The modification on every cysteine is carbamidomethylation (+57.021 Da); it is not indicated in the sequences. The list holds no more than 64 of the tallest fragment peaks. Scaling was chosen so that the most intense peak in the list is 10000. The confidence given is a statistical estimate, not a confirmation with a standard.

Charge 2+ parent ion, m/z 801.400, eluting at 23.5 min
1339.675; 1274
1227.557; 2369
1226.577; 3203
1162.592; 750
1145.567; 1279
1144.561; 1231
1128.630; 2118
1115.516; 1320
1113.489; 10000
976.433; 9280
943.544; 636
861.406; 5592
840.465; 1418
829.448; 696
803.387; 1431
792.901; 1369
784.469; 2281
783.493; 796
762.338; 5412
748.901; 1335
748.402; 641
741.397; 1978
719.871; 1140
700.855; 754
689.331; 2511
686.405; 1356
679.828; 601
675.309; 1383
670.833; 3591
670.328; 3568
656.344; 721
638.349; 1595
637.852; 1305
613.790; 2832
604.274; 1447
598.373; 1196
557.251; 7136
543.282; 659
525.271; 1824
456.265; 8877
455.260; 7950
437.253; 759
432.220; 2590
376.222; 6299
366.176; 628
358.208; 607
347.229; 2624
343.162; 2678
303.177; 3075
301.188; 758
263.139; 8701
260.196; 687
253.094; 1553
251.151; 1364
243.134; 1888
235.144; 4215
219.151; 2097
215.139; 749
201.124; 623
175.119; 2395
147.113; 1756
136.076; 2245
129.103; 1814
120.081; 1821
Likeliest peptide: YVLLHDVSAGDEQR
Match confidence: 99%
Not ruled out: none in contention
Mods: none
Intensity explained: 59%
Bonds covered: 12 of 13
Source protein: Trafficking protein particle complex subunit 8 (TRAPPC8, Q9Y2L5)
Location: 193-206
Peak labels: imm(Y) (136.076); y1 (175.119); a2 (235.144); internal LH (251.151); internal HD (253.094); b2 (263.139); y2 (303.177); b3-H2O (358.208); internal LHD (366.176); b3 (376.222); y3 (432.220); y10²⁺ (557.251); y5 (604.274); y11²⁺ (613.790); y12²⁺ (670.328); y12²⁺ M+1 (670.833); y6 (675.309); y13²⁺ (719.871); b6 (741.397); y7 (762.338); b7 (840.465); y8 (861.406); y9 (976.433); y10 (1113.489); y11 (1226.577); y12 (1339.675)

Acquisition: Material from Homo sapiens was analysed. Conditions of this sample: run type: fraction series; strain: Hep3B; material: cells; health: hepatocellular carcinoma; method: Q Exactive, data-dependent LC-MS/MS; fraction: fraction 2. Ion dissociation was performed by HCD.